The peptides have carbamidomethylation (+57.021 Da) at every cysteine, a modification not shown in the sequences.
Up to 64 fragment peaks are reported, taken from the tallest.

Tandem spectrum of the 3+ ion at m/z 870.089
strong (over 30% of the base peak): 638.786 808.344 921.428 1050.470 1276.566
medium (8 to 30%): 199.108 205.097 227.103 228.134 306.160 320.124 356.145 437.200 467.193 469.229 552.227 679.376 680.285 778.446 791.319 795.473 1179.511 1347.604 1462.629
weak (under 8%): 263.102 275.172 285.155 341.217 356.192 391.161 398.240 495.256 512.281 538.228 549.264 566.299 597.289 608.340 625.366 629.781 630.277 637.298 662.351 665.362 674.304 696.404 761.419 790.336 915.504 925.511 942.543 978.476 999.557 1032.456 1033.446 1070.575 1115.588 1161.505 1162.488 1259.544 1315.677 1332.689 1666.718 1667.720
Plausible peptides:
  LNIGNLAVFGFDAPEEIQQDMMR (99%)
Elemental formula: C114H178N30O36S2; Monoisotopic mass: 2607.2461 Da; Cleavages seen: 20 of 22; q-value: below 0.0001; Protein match: alanine transaminase (H16_A2267, Q0K9F7); Observed mass: 2607.245 Da
Peak identities:
199.11 → internal PE-CO
205.10 → internal FG
227.10 → internal PE
228.13 → b2
263.10 → internal FD
285.16 → internal NIG
306.16 → y2
320.12 → internal GFD
341.22 → b3
356.15 → internal PEE
356.19 → internal GNLA
391.16 → internal GFDA
398.24 → b4
437.20 → y3
467.19 → internal FGFD
469.23 → internal PEEI
495.26 → b5-NH3
512.28 → b5
552.23 → y4
597.29 → internal PEEIQ
608.34 → b6-NH3
625.37 → b6
629.78 → y10-H2O++
630.28 → y10-NH3++
638.79 → y10++
674.30 → y11++
679.38 → b7-NH3
680.29 → y5
696.40 → b7
778.45 → b8-NH3
790.34 → y6-H2O
791.32 → y6-NH3
795.47 → b8
808.34 → y6
921.43 → y7
925.51 → b9-NH3
942.54 → b9
999.56 → b10
1032.46 → y8-H2O
1033.45 → y8-NH3
1050.47 → y8
1161.51 → y9-H2O
1162.49 → y9-NH3
1179.51 → y9
1259.54 → y10-NH3
1276.57 → y10
1315.68 → b13-NH3
1332.69 → b13
1347.60 → y11
1462.63 → y12
1666.72 → y14
1667.72 → y14 13C

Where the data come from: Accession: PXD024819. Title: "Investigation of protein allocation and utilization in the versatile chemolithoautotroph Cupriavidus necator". Sample: Cupriavidus necator H16. The sample: strain: H16 (DSM 428); genome: GCA_000009285.2; material: whole cells; setting: chemostat steady state; medium: minimal medium, ammonium limitation (fructose carbon source); dilution rate: 0.20 per hour. Proteins were proteolysed with trypsin. The peptide ions were fragmented by HCD; the mass spectrometer was Q Exactive HF.